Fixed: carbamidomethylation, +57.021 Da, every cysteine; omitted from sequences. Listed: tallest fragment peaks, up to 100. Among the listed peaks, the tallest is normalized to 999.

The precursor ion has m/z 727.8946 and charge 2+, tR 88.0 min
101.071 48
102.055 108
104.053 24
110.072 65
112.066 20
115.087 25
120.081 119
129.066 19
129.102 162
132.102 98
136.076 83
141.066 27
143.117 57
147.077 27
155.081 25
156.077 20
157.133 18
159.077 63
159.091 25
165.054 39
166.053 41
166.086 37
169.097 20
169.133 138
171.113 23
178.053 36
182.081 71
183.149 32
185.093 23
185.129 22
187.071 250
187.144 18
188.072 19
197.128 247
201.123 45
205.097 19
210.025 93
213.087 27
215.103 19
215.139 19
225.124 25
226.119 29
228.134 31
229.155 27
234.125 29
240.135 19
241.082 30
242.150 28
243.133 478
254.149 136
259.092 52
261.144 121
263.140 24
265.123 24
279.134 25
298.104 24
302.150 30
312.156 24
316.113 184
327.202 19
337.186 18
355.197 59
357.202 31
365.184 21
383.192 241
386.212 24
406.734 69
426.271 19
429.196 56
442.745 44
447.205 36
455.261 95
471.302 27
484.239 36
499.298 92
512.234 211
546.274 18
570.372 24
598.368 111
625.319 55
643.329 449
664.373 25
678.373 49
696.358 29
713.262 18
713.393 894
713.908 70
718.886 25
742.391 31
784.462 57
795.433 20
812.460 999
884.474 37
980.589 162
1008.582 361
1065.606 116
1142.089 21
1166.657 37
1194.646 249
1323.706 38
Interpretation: RTGAIVDVPVGEEL [high, 99%]
Mods: none
Monoisotopic mass: 1453.7777 Da
Precursor mass error: -2.1 ppm
Intensity explained: 77%
Cleavages seen: 10 of 13
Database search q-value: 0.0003
Cleavage: one end was not made by the enzyme
Peak annotations: y1 at 132.102 | y2 at 261.144 | y4 at 447.205 | y5 at 546.274 | y6 at 643.329 | y7 at 742.391 | b4 at 386.212 | b5 at 499.298 | b6 at 598.368 | b7 at 713.393 | b7++ at 357.202 | b8 at 812.460 | b8++ at 406.734 | b9++ at 455.261 | b10 at 1008.582 | b11 at 1065.606 | b12 at 1194.646 | y2-H2O at 243.133 | y4-H2O at 429.196 | y6-H2O at 625.319 | b8-NH3 at 795.433 | a5 at 471.302 | a6 at 570.372 | a8 at 784.462 | a10 at 980.589 | a12 at 1166.657 | parent-H2O++ at 718.886 | int(GA-CO) at 101.071 | int(GA) at 129.066 | int(TG-H2O) at 141.066 | int(AI-CO) at 157.133 | int(TG) at 159.077 | int(VP-CO) at 169.133 | int(AI) at 185.129 | int(GE) at 187.071 | int(VP) at 197.128 | int(VD) at 215.103 | int(EE-H2O) at 241.082 | int(GAI) at 242.150 | int(PVG) at 254.149 | int(EE) at 259.092 | int(GEE-H2O) at 298.104 | int(DVP) at 312.156 | int(GEE) at 316.113 | int(PVGE) at 383.192 | int(PVGEE) at 512.234 | imm E at 102.055 | int(GE) isotope at 188.072

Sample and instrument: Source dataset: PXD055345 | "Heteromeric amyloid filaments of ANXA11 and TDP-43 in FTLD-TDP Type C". Taxon: Homo sapiens. Cleavage enzyme: chymotrypsin. How were the spectra acquired? On Q Exactive Plus, using HCD.